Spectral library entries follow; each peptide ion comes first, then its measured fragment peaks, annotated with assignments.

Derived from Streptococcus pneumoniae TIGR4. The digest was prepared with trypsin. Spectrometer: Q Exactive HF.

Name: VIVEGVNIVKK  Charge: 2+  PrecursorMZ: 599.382
84.082; 31 Imm-K-NH3 / 86.097; 299 Imm-L/I / 110.072; 105 / 125.194; 18 / 129.103; 99 y1-H2O
130.087; 35 y1-NH3 / 147.114; 51 y1 / 178.134; 346 / 179.119; 42 / 185.165; 1000 a2
197.104; 41 / 201.121; 101 / 206.129; 33 / 213.162; 607 b2 / 228.171; 22 internal VK
229.117; 88 / 247.153; 34 / 271.140; 37 internal GVN / 275.191; 142 / 286.141; 39 internal VEG
293.162; 51 / 312.230; 53 b3 / 327.206; 55 internal VNI / 342.203; 18 internal IVE / 356.235; 27
357.216; 22 / 374.278; 74 y3 / 384.228; 61 internal GVNI / 385.225; 32 / 400.183; 28 internal EGVN
434.768; 21 y8-H2O 2+ / 455.316; 24 / 483.294; 24 / 485.287; 34 / 493.313; 41 y9 2+
495.246; 60 / 496.238; 36 / 513.264; 41 / 581.269; 28 / 582.259; 26
584.351; 34 / 595.313; 23 / 602.395; 22 / 612.337; 72 / 711.405; 35 b7
757.492; 214 y7 / 758.482; 107 / 759.495; 23 / 868.538; 21 y8-H2O / 886.535; 175 y8
985.604; 193 y9
Match confidence: high